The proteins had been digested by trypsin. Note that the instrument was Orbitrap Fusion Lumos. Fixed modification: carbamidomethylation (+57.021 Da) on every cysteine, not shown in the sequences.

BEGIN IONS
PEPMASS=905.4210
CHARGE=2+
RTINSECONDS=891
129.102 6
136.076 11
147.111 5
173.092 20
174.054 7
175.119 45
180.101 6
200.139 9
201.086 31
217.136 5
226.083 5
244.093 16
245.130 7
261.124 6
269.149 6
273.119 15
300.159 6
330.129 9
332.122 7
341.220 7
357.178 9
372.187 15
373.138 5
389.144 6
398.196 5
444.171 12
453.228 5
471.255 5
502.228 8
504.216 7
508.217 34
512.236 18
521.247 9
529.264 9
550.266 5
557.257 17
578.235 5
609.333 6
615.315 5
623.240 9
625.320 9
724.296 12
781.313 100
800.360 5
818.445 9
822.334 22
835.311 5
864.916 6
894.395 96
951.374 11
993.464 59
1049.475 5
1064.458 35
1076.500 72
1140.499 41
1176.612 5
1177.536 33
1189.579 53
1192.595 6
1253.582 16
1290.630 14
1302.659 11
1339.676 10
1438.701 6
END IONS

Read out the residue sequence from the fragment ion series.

Neutral precursor mass: 1808.827 Da, from m/z 905.4210 at charge 2+.

y series from the C-terminal end, starting value H2O + H+ (19.018):
y1 175.119: +156.101 = R
y(n) 508.217: +333.098 = tentatively M(+15.99) + W, order unknown
y(n) 623.240: +115.023 = D
y(n) 724.296: +101.056 = T
y(n) 781.313: +57.017 = G
y(n) 894.395: +113.082 = L/I
y(n) 993.464: +99.069 = V
y(n) 1140.499: +147.035 = M(+15.99)
y(n) 1253.582: +113.083 = L/I
The gap from the last y ion to the whole peptide (MH+) is 556.25, which corresponds to a gap that this step does not resolve

Start at 1.007 (a proton) and follow the b series from the N-terminus:
b2 201.086: +200.079 = tentatively A + E, order unknown
b3 330.129: +129.043 = E
b4 444.171: +114.042 = N
b5 557.257: +113.086 = L/I

Reading, N- to C-terminus: <200.079>ENLLM[+15.9949]VLGTD<333.098>R (unresolved stretches are given as masses). I and L are not distinguished.

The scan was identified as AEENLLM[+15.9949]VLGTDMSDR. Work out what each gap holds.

200.079 Da is AE, whose residues add up to 200.080.
333.098 Da is MSD, whose residues add up to 333.099.
The peptide's calculated mass is 1808.828 Da.

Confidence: 0.99
Explained peaks: a2 (173.092), y1 (175.119), b2 (201.086), int. EN-H2O (226.083), int. EN (244.093), int. LM[+15.9949] (261.124), y2-NH3 (273.119), b3 (330.129), int. NLL (341.220), int. ENL (357.178), b4 (444.171), y4 (508.217), a5 (529.264), b5 (557.257), y5 (623.240), y6 (724.296), y7 (781.313), y8 (894.395), y9 (993.464), y10-CH4SO (1076.500), y10 (1140.499), y11-CH4SO (1189.579), y11 (1253.582)